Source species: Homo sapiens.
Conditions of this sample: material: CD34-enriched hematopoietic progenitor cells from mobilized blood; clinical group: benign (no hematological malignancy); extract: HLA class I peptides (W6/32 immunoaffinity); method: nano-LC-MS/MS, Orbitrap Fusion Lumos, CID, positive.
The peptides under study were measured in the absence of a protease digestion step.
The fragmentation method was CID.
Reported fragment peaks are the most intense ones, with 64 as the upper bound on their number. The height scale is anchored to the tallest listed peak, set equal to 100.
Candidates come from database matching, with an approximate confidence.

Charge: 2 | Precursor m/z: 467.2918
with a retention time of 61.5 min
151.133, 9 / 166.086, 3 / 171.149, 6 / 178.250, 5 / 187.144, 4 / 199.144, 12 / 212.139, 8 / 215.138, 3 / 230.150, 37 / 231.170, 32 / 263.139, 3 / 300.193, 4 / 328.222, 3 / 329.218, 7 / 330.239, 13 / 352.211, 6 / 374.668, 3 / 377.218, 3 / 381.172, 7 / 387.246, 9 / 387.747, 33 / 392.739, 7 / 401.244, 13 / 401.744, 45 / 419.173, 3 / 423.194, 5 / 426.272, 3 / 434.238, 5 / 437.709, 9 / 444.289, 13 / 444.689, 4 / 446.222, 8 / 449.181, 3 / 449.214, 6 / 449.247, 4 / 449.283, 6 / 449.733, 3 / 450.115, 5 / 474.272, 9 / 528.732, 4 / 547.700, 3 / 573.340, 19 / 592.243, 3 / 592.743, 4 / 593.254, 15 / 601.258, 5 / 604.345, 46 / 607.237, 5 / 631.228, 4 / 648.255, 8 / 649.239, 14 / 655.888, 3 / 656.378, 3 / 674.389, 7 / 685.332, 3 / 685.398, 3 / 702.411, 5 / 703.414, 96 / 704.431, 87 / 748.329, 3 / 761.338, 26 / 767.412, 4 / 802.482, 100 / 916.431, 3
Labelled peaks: {"y2": 231.170, "y3": 330.239, "y7": 704.431, "b2": 230.150, "b3": 377.218, "b4": 434.238, "b6": 604.345, "b7": 703.414, "b7^2": 352.211, "b8": 802.482, "b8^2": 401.744, "b2-H2O": 212.139, "b7-H2O": 685.398, "b8-H2O^2": 392.739, "int VV-CO": 171.149, "int VV": 199.144}
First choice: TKFGGIVVL, 99%
PTMs: none; Theoretical neutral mass: 932.5695 Da; Mass error: -0.5 ppm; Backbone bonds with an ion: 6 of 8; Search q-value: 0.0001; Protein match: NPC intracellular cholesterol transporter 1 (NPC1, O15118); Protein's organism: Homo sapiens; Residues the ladder does not order: T1-K2, G5-I6